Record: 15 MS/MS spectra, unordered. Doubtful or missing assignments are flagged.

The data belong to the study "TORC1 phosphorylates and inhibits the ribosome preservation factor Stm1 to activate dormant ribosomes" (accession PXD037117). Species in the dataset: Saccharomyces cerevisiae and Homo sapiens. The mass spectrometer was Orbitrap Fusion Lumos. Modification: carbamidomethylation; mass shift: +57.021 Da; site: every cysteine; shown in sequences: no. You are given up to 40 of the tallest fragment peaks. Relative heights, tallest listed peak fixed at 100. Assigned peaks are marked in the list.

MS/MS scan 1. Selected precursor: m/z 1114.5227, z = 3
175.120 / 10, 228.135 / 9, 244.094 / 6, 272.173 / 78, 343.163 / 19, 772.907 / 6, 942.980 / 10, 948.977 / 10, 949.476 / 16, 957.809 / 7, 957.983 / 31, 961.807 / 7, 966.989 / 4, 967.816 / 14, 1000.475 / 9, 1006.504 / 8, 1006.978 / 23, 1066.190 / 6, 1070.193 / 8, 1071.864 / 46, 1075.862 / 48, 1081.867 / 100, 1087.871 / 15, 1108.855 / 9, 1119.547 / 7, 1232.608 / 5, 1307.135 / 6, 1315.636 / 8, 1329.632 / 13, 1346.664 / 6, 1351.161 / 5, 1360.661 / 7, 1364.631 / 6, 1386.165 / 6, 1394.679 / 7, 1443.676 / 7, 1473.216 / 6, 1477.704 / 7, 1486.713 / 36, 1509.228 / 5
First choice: no confident match

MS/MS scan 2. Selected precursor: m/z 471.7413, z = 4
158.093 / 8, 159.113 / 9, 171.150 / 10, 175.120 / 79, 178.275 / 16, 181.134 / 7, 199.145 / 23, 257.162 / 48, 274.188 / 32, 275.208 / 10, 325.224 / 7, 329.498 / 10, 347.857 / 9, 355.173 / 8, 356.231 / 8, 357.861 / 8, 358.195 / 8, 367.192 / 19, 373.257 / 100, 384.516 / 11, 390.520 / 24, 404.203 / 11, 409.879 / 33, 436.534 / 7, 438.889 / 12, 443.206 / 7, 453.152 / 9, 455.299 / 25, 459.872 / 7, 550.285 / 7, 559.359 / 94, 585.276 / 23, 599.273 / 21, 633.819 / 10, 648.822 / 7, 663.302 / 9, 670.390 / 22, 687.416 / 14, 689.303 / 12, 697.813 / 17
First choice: unassigned

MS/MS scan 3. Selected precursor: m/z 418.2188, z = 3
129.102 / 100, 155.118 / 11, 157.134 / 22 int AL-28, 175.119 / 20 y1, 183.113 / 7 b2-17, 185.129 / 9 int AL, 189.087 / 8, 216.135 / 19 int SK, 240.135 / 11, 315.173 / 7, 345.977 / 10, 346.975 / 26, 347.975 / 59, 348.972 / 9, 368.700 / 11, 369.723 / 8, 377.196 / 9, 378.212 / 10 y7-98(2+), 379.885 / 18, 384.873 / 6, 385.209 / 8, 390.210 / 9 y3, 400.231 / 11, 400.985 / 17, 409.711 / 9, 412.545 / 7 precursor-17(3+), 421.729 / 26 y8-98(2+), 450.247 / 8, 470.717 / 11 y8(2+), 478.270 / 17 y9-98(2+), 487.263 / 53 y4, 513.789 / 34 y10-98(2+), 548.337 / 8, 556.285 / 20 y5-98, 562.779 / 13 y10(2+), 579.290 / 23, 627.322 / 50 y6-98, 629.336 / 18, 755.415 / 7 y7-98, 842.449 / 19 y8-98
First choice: KALSKAS(ph)PNTR, confident, 99%
Mass error: +0.7 ppm
Cleavages seen: 5 of 10

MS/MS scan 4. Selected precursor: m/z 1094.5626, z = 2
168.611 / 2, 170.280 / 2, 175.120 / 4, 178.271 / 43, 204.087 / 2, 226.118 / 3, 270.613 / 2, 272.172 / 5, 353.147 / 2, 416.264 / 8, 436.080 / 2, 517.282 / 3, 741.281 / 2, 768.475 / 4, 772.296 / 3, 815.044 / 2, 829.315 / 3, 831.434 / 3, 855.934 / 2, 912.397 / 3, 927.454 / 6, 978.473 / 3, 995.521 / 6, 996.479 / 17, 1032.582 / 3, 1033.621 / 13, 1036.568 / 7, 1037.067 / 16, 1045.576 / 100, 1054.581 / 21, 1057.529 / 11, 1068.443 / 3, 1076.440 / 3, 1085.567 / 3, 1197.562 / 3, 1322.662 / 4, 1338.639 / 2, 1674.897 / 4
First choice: unknown

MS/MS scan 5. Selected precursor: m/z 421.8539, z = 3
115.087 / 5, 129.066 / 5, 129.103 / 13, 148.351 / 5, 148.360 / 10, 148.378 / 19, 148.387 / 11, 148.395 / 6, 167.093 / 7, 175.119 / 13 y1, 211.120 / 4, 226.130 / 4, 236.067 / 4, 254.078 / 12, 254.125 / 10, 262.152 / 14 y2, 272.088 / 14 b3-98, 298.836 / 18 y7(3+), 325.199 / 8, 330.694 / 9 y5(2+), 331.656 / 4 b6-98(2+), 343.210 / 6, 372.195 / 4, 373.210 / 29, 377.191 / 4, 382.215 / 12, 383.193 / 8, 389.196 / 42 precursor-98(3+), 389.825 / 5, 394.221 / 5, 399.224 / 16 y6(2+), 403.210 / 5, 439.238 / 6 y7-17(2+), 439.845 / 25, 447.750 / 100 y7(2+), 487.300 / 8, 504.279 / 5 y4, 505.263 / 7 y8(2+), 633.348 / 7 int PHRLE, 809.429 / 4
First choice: SS(ph)DPHRLESR, possible, 60% / S(ph)SDPHRLESR, possible, 40%

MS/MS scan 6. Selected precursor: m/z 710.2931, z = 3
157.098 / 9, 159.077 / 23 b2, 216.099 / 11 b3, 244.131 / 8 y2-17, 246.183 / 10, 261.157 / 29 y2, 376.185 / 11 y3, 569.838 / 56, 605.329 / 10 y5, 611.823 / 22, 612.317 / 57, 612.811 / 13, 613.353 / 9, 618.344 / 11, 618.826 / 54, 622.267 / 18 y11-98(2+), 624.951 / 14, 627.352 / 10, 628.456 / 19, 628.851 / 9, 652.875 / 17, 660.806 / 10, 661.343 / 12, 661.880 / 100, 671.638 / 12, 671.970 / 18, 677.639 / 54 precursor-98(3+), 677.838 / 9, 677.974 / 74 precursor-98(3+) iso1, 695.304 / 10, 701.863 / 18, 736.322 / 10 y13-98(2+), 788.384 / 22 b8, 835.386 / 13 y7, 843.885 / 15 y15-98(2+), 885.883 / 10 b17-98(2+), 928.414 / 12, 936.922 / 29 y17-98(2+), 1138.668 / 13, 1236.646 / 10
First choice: SAGESKLDSHS(ph)DDDTKDNK, possible, 60% / SAGESKLDS(ph)HSDDDTKDNK, possible, 40%

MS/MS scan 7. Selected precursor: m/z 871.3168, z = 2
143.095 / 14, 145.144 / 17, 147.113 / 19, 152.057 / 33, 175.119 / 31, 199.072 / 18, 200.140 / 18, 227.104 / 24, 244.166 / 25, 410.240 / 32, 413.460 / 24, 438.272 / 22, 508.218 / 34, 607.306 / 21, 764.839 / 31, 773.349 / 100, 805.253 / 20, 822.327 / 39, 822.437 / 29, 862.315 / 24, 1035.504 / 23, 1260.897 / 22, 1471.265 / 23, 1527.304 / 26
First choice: unassigned

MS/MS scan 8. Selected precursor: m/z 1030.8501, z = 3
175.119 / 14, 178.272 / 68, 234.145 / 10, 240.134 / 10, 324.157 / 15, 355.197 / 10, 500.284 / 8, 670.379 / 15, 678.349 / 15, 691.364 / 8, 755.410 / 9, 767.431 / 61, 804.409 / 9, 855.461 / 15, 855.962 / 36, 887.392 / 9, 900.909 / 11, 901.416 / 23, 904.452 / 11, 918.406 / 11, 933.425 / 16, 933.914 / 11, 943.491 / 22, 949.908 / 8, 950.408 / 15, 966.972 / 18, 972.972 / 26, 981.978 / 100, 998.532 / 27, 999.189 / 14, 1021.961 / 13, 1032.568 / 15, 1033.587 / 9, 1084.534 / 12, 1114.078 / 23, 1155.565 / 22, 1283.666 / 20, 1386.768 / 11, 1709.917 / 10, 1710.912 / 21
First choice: no confident match

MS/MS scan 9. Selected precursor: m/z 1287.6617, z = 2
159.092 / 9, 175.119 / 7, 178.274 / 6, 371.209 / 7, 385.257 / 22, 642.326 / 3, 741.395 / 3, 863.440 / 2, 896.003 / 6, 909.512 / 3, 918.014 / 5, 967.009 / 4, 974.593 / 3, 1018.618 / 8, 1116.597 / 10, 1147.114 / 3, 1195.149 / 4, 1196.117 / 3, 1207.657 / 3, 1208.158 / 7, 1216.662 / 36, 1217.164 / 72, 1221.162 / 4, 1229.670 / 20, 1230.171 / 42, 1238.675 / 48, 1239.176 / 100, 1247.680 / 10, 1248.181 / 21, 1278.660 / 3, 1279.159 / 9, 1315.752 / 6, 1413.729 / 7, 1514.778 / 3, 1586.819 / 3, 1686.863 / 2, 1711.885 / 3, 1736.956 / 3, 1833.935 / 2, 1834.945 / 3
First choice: no peptide assigned

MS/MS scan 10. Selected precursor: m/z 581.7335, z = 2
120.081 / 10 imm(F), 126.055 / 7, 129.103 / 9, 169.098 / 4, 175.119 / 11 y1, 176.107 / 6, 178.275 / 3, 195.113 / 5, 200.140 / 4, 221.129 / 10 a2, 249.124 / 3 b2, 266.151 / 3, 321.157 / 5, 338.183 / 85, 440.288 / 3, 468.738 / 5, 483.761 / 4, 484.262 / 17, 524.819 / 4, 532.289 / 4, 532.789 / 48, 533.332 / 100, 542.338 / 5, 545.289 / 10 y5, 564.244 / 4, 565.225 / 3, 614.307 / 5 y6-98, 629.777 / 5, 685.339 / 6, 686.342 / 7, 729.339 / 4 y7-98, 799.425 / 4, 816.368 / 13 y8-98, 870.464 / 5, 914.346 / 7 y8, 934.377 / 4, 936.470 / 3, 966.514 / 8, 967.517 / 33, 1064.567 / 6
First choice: FTSDS(ph)PMAAR, probable, 95% / FTS(ph)DSPMAAR, unlikely, 5%
Mass error: -0.1 ppm
Cleavages seen: 3 of 9

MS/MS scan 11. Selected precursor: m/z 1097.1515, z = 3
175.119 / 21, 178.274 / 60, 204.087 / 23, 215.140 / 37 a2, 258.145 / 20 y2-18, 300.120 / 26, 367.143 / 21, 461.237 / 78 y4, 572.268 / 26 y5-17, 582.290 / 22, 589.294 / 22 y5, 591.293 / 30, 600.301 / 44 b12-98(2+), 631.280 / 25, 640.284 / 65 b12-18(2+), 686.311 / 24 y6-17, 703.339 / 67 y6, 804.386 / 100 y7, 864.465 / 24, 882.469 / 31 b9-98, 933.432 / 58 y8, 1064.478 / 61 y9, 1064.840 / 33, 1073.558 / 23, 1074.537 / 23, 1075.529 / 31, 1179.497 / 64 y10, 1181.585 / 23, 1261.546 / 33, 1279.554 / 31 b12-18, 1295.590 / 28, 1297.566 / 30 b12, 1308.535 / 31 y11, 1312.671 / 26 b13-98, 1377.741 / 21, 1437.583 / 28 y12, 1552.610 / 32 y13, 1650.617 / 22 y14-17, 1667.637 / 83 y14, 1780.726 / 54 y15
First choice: ELAS(ph)QKGSVSETIVIDDEEDMETNQGQEK, likely, 70% / ELASQKGS(ph)VSETIVIDDEEDMETNQGQEK, unlikely, 15% / ELASQKGSVS(ph)ETIVIDDEEDMETNQGQEK, unlikely, 10%

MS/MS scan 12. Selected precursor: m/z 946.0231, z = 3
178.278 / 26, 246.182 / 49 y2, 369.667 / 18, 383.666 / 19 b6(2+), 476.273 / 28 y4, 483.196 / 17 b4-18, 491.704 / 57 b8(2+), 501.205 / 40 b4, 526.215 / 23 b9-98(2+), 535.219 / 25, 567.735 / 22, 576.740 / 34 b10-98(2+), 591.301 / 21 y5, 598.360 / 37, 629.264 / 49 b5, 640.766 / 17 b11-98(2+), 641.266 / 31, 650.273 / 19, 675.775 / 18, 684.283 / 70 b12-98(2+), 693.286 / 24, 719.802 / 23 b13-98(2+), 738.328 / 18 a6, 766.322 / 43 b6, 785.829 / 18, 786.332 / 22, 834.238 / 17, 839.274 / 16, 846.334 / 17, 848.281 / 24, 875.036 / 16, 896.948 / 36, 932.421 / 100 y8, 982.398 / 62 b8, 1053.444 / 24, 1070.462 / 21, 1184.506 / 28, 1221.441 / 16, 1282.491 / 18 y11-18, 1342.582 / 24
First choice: NDRDQHTDS(ph)TQSANSS(ph)PDEDTEVK, possible, 50% / NDRDQHTDST(ph)QSANSS(ph)PDEDTEVK, unlikely, 20% / NDRDQHTDS(ph)TQSANS(ph)SPDEDTEVK, unlikely, 10% / NDRDQHTDSTQSANS(ph)S(ph)PDEDTEVK, unlikely, 10%

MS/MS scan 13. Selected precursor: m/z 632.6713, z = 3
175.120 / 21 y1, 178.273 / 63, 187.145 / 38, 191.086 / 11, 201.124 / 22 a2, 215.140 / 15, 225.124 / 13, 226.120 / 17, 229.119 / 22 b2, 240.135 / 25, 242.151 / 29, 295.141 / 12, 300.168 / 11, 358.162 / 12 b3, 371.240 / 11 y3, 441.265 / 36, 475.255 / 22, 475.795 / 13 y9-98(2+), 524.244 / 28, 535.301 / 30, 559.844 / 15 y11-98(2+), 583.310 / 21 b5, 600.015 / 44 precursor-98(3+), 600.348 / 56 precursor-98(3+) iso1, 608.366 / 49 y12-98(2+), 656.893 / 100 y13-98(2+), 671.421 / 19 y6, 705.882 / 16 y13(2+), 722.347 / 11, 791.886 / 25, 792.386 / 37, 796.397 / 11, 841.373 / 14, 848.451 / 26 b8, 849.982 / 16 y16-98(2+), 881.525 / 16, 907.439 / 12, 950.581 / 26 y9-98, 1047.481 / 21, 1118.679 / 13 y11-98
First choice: VEEKPPPAPS(ph)IATKPVR, probable, 90% / VEEKPPPAPSIAT(ph)KPVR, unlikely, 5%
Mass error: +0.2 ppm
Cleavages seen: 8 of 16

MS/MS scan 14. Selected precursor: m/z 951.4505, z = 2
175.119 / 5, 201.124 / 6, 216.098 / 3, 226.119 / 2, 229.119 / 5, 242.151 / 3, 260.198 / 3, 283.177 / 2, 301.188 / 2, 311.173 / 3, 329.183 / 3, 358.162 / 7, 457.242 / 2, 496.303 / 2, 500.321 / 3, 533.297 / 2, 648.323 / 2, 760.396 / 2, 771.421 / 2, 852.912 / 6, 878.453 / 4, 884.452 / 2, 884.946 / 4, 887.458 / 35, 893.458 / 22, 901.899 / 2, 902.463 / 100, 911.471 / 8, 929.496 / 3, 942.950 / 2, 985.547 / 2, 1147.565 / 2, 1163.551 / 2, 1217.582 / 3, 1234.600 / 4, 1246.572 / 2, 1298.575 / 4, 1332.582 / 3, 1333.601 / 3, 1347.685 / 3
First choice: no reliable match

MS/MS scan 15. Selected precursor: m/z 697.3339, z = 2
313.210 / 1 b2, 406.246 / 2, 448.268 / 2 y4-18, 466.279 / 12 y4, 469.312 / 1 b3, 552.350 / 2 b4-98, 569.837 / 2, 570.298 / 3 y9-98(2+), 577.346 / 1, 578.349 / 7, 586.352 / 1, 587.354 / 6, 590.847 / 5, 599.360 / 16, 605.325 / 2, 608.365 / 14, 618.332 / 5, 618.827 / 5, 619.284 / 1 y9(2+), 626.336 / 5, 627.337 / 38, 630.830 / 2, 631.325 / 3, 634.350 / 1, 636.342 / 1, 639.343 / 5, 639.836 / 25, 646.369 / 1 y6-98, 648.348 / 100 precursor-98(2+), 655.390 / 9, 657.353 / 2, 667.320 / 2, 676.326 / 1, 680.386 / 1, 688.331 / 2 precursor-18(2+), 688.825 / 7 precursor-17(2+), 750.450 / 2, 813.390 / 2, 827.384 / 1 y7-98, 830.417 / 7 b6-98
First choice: RRRT(ph)PT(ph)PPPR, confident, 99%
Mass error: -0.6 ppm
Cleavages seen: 4 of 9